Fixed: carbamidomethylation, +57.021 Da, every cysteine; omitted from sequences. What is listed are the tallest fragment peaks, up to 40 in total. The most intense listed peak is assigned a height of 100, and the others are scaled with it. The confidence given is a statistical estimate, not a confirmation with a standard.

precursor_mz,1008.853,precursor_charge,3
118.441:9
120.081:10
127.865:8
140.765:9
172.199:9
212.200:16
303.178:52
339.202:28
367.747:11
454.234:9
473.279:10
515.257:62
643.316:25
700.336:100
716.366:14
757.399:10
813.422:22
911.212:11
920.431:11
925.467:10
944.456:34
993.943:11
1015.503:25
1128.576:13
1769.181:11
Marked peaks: 303.18 y2; 515.26 y4; 643.32 y5; 700.34 y6; 813.42 y7; 944.46 y8; 1015.50 y9; 1128.58 y10; 454.23 b4; 716.37 b6; 925.47 b8-H2O; 339.20 int PLQ; 473.28 int PIYV
Candidates, best first:
1) ENPIYVVQNTADTPLQIIAMIGQPDQR: 0.90
PTMs: none; Chemical formula: C132H214N36O43S; Explained intensity: 76%; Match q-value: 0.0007; Measured neutral mass: 3023.537 Da

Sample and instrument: The sample was prepared from Trypanosoma brucei. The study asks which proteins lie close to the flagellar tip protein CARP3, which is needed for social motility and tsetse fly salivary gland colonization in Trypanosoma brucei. Conditions of this sample: material: cells; time: bloodstream form. Digestion enzyme: trypsin. Analysis was carried out on Q Exactive. Note that fragments of known charge are reported as if singly charged.